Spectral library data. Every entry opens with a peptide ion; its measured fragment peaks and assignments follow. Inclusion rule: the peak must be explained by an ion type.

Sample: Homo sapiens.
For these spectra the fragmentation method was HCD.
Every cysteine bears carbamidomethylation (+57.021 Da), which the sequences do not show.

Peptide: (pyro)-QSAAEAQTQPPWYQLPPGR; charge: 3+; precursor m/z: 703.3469
136.076 18 imm(Y)
159.092 5 imm(W)
175.119 4 y1
200.104 7 internal AQ
201.088 16 internal AE
212.104 5 internal QT-H2O
213.627 11 y4++
230.115 5 internal QT
242.114 8 a3
252.099 5 b3-H2O
270.109 15 b3
272.125 13 internal AAE
292.131 5 internal YQ
313.152 22 a4
329.194 12 y3
341.146 36 b4
381.193 9 internal PPW
409.221 5 y4-NH3
426.247 94 y4
470.190 32 b5
523.215 6 b6-H2O
539.333 21 y5
541.227 16 b6
544.258 6 internal PPWY
557.298 7 y9++
605.824 100 y10++
650.371 5 y6-NH3
667.391 21 y6
672.315 17 internal PPWYQ
752.324 7 b8-H2O
770.327 10 b8
785.402 14 internal PPWYQL
830.456 19 y7
880.387 4 b9-H2O
1016.532 7 y8
1113.589 14 y9
1210.642 35 y10
Assignment confidence: very high, 99%